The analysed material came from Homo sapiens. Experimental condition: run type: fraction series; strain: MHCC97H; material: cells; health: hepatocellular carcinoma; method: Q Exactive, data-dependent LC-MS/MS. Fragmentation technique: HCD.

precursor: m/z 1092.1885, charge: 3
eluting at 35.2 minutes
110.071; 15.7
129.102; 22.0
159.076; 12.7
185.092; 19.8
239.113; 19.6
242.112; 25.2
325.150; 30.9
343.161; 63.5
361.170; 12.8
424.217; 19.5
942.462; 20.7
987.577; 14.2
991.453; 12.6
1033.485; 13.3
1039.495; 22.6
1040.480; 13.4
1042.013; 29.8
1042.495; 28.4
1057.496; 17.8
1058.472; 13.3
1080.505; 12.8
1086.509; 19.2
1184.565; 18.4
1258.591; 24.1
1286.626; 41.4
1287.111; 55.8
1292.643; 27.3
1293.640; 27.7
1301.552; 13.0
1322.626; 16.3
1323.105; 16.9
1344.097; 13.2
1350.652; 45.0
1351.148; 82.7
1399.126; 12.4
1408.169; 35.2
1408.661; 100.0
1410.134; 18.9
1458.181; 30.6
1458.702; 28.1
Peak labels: [(942.46, "y7"), (1057.50, "y8 +D"), (1301.55, "y10 +ED"), (1042.01, "y17++"), (1184.57, "y20++ +GID"), (1286.63, "y22++ +GF"), (1350.65, "y24++ +GA"), (1408.17, "y25++ +D"), (159.08, "b2 +GT"), (361.17, "b4 +TT"), (129.10, "y1-H2O"), (1039.50, "y8-H2O"), (1040.48, "y8-NH3"), (1033.49, "y17-NH3++"), (242.11, "b3-H2O"), (343.16, "b4-H2O"), (1086.51, "p-NH3+++"), (1351.15, "y24++ M+1"), (1408.66, "y25++ M+1")]
Ranking:
* GTTTVDGAGFGIDRPAELSKEDDEYEAFRK, 90%
Mods: none; Molecular formula: C141H216N38O52; Theoretical neutral mass: 3273.5426 Da; Precursor mass error: +0.3 ppm; Matched intensity: 57%; Backbone bonds with an ion: 10 of 29; Protein match: SURP and G-patch domain-containing protein 1 (SUGP1, Q8IWZ8); Residues: 595-624; Species: Homo sapiens; Stretches of unproven order: G1-T2, G7-A8, G9-F10, G11-D13, R14-K20, E21-D22, E24-K30